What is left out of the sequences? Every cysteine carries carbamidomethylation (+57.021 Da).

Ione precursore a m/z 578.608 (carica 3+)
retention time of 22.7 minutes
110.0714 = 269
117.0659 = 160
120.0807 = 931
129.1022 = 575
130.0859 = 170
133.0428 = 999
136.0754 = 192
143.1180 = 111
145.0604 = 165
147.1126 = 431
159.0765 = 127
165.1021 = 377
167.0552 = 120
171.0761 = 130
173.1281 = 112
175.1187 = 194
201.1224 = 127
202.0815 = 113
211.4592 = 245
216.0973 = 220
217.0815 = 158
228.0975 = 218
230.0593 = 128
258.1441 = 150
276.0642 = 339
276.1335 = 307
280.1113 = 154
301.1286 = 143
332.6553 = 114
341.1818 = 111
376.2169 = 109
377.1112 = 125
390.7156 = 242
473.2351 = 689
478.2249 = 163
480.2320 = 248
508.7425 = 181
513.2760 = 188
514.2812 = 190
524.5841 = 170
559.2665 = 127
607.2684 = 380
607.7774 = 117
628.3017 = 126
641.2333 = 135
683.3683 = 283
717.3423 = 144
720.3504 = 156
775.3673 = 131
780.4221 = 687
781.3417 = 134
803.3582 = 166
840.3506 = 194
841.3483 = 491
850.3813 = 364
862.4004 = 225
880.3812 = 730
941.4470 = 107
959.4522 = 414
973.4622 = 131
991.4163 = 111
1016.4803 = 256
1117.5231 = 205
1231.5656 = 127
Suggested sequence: GSTGSLNTGPSFDHTQK
Confidence: firm
Chemical formula: C72H112N22O28 | Calculated mass: 1732.8016 Da | Share of listed intensity explained: 31% | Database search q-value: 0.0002
Annotated peaks:
120.0807: imm F
129.1022: y1-H2O
147.1126: y1
110.0714: imm H
1016.4803: y9
480.2320: y8²⁺
862.4004: y7
228.0975: b3-H2O
1117.5231: y10
513.2760: y4
508.7425: y9²⁺
130.0859: y1-NH3
145.0604: b2
117.0659: a2
258.1441: y2-NH3
559.2665: y10²⁺
1231.5656: y11
628.3017: y5
607.7774: y11-NH3²⁺
376.2169: y3

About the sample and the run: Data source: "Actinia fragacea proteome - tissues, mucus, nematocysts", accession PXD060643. In terms of species, the sample is from Actinia fragacea. Digestion was done with trypsin. Acquired on Q Exactive HF.